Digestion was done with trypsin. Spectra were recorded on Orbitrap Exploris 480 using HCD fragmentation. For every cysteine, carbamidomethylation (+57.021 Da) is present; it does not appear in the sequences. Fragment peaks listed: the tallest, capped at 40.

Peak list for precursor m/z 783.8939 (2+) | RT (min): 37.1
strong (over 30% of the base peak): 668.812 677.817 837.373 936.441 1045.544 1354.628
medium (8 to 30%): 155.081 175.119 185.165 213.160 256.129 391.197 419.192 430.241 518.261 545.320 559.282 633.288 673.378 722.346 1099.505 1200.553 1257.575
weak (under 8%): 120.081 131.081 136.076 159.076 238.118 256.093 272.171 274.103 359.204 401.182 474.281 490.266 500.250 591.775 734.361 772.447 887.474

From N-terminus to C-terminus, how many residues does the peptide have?
14 residues long.

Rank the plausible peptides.
1) VLPGTYVDYEASPR (prob. 0.99)

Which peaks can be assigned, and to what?
175.119 [y1], 272.171 [y2], 359.204 [y3], 430.241 [y4], 559.282 [y5], 722.346 [y6], 837.373 [y7], 419.192 [y7(2+)], 936.441 [y8], 1099.505 [y9], 1200.553 [y10], 1257.575 [y11], 1354.628 [y12], 677.817 [y12(2+)], 734.361 [y13(2+)], 213.160 [b2], 591.775 [y10-H2O(2+)], 668.812 [y12-H2O(2+)], 185.165 [a2], 131.081 [int GT-CO], 155.081 [int PG], 159.076 [int GT], 238.118 [int PGT-H2O], 256.129 [int PGT], 518.261 [int PGTYV], 633.288 [int PGTYVD], 136.076 [Y immonium]